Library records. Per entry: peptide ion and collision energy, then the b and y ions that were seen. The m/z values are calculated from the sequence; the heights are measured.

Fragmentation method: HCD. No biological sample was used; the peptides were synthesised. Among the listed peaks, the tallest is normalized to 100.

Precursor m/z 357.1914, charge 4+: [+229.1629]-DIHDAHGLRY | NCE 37
-----
182.081[3] "y1"
298.174[10] "b3^2"
323.177[10] "y5^2"
323.495[2] "y8^3"
338.182[10] "y2"
345.197[100] "b1"
355.687[21] "b4^2"
451.266[8] "y3"
458.281[43] "b2"
508.288[57] "y4"
595.340[3] "b3"
645.347[9] "y5"
710.367[7] "b4"
716.384[13] "y6"
831.411[13] "y7"
-----

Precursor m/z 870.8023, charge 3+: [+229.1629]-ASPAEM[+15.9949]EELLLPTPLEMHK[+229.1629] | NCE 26
-----
257.171[3] "y2^2"
301.207[4] "b1"
322.691[2] "y3^2"
376.276[27] "y1"
387.212[3] "y4^2"
388.239[13] "b2"
443.755[2] "y5^2"
492.281[45] "y6^2"
513.335[29] "y2"
542.805[6] "y7^2"
556.329[23] "b4"
591.331[22] "y8^2"
644.375[19] "y3"
647.873[7] "y9^2"
685.372[45] "b5"
773.418[12] "y4"
832.407[29] "b6"
886.502[4] "y5"
961.450[8] "b7"
983.555[38] "y6"
1084.602[9] "y7"
1090.492[36] "b8"
1181.655[100] "y8"
1203.576[26] "b9"
1294.739[13] "y9"
1316.661[17] "b10"
1407.823[3] "y10"
1429.745[8] "b11"
-----

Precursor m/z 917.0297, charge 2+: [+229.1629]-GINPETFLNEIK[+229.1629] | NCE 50
-----
287.192[100] "b1"
376.276[25] "y1"
400.276[33] "b2"
489.360[9] "y2"
514.319[53] "b3"
611.371[5] "b4"
618.402[3] "y3"
732.445[3] "y4"
740.414[12] "b5"
841.462[5] "b6"
845.529[1] "y5"
988.530[1] "b7"
-----

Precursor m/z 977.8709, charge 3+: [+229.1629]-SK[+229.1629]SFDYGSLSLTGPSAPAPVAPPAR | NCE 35
-----
175.119[11] "y1"
246.156[2] "y2"
317.202[3] "b1"
343.209[4] "y3"
354.214[10] "y7^2"
381.250[3] "b3^2"
440.262[55] "y4"
454.784[6] "b4^2"
511.299[24] "y5"
512.297[99] "b5^2"
593.829[11] "b6^2"
594.330[9] "y13^2"
610.367[4] "y6"
622.340[29] "b7^2"
665.856[67] "b8^2"
674.460[6] "b2"
707.420[39] "y7"
722.398[30] "b9^2"
761.492[5] "b3"
765.914[51] "b10^2"
778.457[10] "y8"
822.456[8] "b11^2"
872.980[6] "b12^2"
873.481[6] "y19^2"
875.510[100] "y9"
901.490[4] "b13^2"
908.561[5] "b4"
946.547[14] "y10"
993.533[2] "b15^2"
1023.588[34] "b5"
1033.579[12] "y11"
1130.632[40] "y12"
1186.651[7] "b6"
1187.653[55] "y13"
1243.672[10] "b7"
1246.676[2] "b21^2"
1288.701[38] "y14"
1330.704[12] "b8"
1401.785[9] "y15"
1443.788[7] "b9"
1488.817[12] "y16"
1530.820[9] "b10"
1601.901[3] "y17"
1643.905[4] "b11"
1744.952[2] "b12"
1745.954[3] "y19"
1909.018[2] "y20"
-----

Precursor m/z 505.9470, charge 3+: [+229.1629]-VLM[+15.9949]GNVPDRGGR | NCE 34
-----
175.119[17] "y1"
223.135[100] "y4^2"
289.162[8] "y3"
329.175[25] "y6^2"
329.239[17] "b1"
442.323[17] "b2"
464.241[17] "y9^2"
657.343[8] "y6"
760.422[8] "b5"
-----

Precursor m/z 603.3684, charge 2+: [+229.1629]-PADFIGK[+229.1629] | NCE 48
-----
327.223[3] "b1"
376.276[22] "y1"
398.260[16] "b2"
433.297[45] "y2"
513.287[100] "b3"
546.381[14] "y3"
660.355[18] "b4"
693.450[14] "y4"
773.440[4] "b5"
808.477[4] "y5"
830.461[1] "b6"
879.514[2] "y6"
-----

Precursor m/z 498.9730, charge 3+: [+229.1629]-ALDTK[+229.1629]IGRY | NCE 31
-----
182.081[6] "y1"
301.207[6] "b1"
338.182[2] "y2"
395.204[3] "y3"
414.291[5] "b2"
433.276[2] "y5^2"
483.800[100] "y6^2"
494.316[60] "b5^2"
508.288[2] "y4"
529.318[72] "b3"
541.314[5] "y7^2"
550.858[27] "b6^2"
579.368[20] "b7^2"
597.856[14] "y8^2"
630.366[2] "b4"
-----

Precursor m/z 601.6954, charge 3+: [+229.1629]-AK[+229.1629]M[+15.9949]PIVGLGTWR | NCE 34
-----
175.119[86] "y1"
260.137[5] "y4^2"
301.207[19] "b1"
329.736[51] "b2^2"
361.198[13] "y2"
403.254[90] "b3^2"
451.780[8] "b4^2"
462.246[5] "y3"
499.793[6] "y9^2"
508.322[98] "b5^2"
519.267[22] "y4"
557.857[73] "b6^2"
586.367[52] "b7^2"
632.352[14] "y5"
642.909[30] "b8^2"
658.465[8] "b2"
671.420[40] "b9^2"
689.373[83] "y6"
721.944[52] "b10^2"
751.939[17] "y11^2"
788.441[100] "y7"
805.501[6] "b3"
814.984[7] "b11^2"
901.525[9] "y8"
998.578[51] "y9"
-----

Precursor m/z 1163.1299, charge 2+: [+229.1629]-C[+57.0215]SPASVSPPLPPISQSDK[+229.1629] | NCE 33
-----
376.276[45] "y1"
390.201[17] "b1"
477.233[30] "b2"
491.303[6] "y2"
578.335[12] "y3"
645.323[18] "b4"
704.406[30] "y11^2"
706.393[4] "y4"
732.355[32] "b5"
793.425[20] "y5"
831.423[58] "b6"
918.455[100] "b7"
1003.562[11] "y7"
1100.615[95] "y8"
1225.645[41] "b10"
1310.752[7] "y10"
1407.804[39] "y11"
1494.837[15] "y12"
-----